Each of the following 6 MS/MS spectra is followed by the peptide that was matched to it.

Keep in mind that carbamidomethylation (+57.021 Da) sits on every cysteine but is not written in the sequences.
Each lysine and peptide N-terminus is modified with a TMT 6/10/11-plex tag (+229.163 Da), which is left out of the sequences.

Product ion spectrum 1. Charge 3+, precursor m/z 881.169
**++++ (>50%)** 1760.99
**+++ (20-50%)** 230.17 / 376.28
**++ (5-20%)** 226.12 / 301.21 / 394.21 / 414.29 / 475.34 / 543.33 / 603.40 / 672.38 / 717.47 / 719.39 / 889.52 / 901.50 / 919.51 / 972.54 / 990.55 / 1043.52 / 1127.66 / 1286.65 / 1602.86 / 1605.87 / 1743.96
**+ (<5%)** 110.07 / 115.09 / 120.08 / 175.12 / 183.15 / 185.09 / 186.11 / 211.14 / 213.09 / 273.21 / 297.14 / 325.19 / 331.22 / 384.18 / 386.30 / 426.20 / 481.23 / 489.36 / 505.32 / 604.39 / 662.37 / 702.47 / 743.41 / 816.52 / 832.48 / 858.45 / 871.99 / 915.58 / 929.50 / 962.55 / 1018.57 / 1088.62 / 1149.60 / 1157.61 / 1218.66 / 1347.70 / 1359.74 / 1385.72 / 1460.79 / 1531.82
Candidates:
1) TPSFGISAPQVSIPDVNVNLK 99%
PTMs: only the fixed ones | Matched intensity: 31% | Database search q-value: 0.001
Annotation: 376.28 (y1), 230.17 (whole tag), 1127.66 (y8), 990.55 (b8), 972.54 (b8-H2O), 919.51 (b7), 603.40 (y3), 719.39 (b5), 901.50 (b7-H2O), 832.48 (b6), 325.19 (internal PQV), 489.36 (y2), 426.20 (internal PDVN), 816.52 (y5), 120.08 (Imm-F), 331.22 (b1), 915.58 (y6), 962.55 (a8), 662.37 (b4), 702.47 (y4)

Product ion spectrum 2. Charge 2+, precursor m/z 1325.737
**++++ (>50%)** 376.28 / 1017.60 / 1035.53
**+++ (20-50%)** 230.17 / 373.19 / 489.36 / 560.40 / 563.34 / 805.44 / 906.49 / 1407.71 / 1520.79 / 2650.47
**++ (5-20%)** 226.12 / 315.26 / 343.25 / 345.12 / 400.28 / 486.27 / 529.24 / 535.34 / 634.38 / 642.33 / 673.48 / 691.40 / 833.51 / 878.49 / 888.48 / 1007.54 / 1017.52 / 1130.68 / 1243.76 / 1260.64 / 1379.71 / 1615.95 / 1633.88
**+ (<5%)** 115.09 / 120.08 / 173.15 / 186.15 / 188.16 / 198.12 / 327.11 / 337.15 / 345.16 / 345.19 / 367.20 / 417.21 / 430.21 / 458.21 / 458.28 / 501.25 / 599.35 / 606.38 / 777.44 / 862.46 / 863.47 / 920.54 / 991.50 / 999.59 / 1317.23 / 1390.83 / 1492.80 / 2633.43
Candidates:
1) LGYAGNTEPQFIIPSCIAIK 99%
PTMs: only the fixed ones | Matched intensity: 96% | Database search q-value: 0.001
Annotation: 1017.60 (y7), 1035.53 (b8), 376.28 (y1), 230.17 (whole tag), 560.40 (y3), 489.36 (y2), 1407.71 (b11), 563.34 (b3), 805.44 (b6), 2650.47 (precursor), 906.49 (b7), 1520.79 (b12), 373.19 (internal PQF), 1130.68 (y8), 1007.54 (a8), 634.38 (b4), 226.12 (internal PQ), 343.25 (b1), 535.34 (a3), 1615.95 (y12), 1633.88 (b13), 1260.64 (b10), 486.27 (internal PQFI), 400.28 (b2), 529.24 (internal PSCIA), 1017.52 (b8-H2O), 691.40 (b5), 315.26 (a1), 878.49 (a7), 345.12 (internal PSC), 1243.76 (y9), 1379.71 (a11), 673.48 (y4), 642.33 (internal PSCIAI), 833.51 (y5), 888.48 (b7-H2O), 1390.83 (y10), 777.44 (a6), 458.21 (internal IPSC), 606.38 (a4), 599.35 (internal PQFII), 327.11 (internal PSC-H2O), 120.08 (Imm-F), 1317.23 (precursor-NH3^2), 999.59 (y7-H2O), 920.54 (y6), 1492.80 (a12), 345.16 (internal CIA), 198.12 (internal PQ-CO)

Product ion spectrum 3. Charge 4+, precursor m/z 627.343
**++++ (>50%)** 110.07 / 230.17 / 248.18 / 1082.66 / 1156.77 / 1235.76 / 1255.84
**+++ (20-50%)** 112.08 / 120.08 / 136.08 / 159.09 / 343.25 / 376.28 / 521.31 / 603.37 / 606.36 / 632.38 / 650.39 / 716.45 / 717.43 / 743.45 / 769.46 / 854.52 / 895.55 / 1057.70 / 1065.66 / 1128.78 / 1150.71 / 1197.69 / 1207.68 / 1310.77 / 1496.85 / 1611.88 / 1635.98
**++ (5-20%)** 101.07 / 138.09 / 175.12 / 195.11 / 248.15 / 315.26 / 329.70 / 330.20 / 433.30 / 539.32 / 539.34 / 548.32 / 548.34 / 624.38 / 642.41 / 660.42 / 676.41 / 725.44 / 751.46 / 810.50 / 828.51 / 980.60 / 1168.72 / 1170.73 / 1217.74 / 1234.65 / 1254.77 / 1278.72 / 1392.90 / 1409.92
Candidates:
1) IPYLPITNFNQNWQDGK 90%
PTMs: only the fixed ones | Matched intensity: 21% | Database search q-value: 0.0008
Annotation: 230.17 (whole tag), 120.08 (Imm-F), 376.28 (y1), 159.09 (Imm-W), 343.25 (b1), 603.37 (b3), 136.08 (Imm-Y), 716.45 (b4), 548.32 (y3), 433.30 (y2), 101.07 (Imm-Q), 315.26 (a1)

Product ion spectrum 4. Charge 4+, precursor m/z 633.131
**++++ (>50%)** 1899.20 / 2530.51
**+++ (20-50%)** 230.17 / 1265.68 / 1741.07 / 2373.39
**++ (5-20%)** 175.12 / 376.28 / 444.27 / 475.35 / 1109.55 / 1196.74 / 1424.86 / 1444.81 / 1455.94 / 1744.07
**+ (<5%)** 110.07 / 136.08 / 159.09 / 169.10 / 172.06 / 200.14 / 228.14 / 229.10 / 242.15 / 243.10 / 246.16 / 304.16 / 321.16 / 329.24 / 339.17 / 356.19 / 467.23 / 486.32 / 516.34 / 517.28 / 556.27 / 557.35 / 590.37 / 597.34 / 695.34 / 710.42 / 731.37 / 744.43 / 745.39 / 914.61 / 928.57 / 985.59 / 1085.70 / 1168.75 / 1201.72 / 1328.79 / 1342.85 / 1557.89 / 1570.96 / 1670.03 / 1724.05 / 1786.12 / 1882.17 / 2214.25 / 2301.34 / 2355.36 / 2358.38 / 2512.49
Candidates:
1) ASEVEVKNEIVANVGKR 90%
PTMs: only the fixed ones | Matched intensity: 11% | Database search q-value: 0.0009
Annotation: 230.17 (whole tag), 175.12 (y1), 1196.74 (y9-H2O), 1444.81 (b9), 1557.89 (b10), 1201.72 (b7), 517.28 (b3), 745.39 (b5), 1328.79 (y10), 1085.70 (y8)

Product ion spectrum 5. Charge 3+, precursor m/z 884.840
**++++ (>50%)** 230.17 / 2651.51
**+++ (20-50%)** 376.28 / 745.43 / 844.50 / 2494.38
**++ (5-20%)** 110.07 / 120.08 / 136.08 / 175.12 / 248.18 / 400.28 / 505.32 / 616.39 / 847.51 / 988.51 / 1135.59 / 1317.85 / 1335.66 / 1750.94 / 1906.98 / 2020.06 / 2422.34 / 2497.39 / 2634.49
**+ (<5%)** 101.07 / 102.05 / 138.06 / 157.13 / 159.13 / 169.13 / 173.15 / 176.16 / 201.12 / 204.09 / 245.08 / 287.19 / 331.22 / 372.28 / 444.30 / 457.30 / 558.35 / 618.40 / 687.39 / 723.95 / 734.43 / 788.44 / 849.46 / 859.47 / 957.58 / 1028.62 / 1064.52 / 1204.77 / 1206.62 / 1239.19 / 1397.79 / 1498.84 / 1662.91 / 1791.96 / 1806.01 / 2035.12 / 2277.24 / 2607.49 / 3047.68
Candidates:
1) GLGTETAEFAELKTQIEK 99%
PTMs: only the fixed ones | Matched intensity: 35% | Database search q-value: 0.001
Annotation: 230.17 (whole tag), 376.28 (y1), 847.51 (y5), 120.08 (Imm-F), 505.32 (y2), 988.51 (b8), 1317.85 (y7), 1335.66 (b11), 400.28 (b2), 1135.59 (b9), 101.07 (Imm-Q), 687.39 (b5), 287.19 (b1), 372.28 (a2), 2035.12 (b15), 1204.77 (y6), 1806.01 (b13), 457.30 (b3), 2277.24 (b17), 859.47 (b7), 788.44 (b6), 618.40 (y3), 558.35 (b4), 102.05 (Imm-E), 723.95 (y8^2), 1206.62 (b10)

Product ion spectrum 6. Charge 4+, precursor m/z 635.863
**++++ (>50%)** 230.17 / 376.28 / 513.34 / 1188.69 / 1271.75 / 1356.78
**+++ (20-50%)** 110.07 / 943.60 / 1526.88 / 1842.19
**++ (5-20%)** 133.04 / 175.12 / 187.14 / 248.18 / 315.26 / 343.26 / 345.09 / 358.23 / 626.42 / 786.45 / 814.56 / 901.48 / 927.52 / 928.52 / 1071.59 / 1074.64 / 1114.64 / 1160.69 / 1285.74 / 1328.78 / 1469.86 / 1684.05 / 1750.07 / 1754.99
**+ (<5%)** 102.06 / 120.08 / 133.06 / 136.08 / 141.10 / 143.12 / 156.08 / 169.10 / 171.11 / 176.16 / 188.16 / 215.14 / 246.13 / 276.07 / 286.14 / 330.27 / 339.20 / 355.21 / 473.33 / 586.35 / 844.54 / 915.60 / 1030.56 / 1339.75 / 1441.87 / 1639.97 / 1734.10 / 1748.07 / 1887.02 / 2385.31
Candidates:
1) QVKEMNPALGIDCLHK 99%
PTMs: only the fixed ones | Matched intensity: 69% | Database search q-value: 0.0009
Annotation: 1188.69 (b6), 513.34 (y2), 376.28 (y1), 1356.78 (b8), 230.17 (whole tag), 1526.88 (b10), 943.60 (b4), 110.07 (Imm-H), 1074.64 (b5), 1328.78 (a8), 1469.86 (b9), 1285.74 (b7), 901.48 (y5), 1754.99 (b12), 786.45 (y4), 626.42 (y3), 1071.59 (y7), 133.04 (Imm-C(cam)), 814.56 (b3), 1160.69 (a6), 358.23 (b1), 1339.75 (b8-NH3), 169.10 (internal PA), 915.60 (a4), 1441.87 (a9), 143.12 (internal LG-CO), 1639.97 (b11), 171.11 (internal LG), 276.07 (internal DC), 141.10 (internal PA-CO), 286.14 (internal GID), 339.20 (internal PALG), 102.06 (Imm-E)

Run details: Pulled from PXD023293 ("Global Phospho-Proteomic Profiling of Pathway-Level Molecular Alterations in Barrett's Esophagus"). The biological material was derived from Homo sapiens. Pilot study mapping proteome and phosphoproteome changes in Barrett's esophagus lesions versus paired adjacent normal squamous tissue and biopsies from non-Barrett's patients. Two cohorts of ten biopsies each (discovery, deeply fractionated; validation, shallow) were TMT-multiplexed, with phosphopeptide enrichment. The digesting enzyme was trypsin. The instrument in this experiment was Q Exactive HF-X. Multiply charged fragments may be listed at their singly charged m/z, since the data were charge-deconvoluted.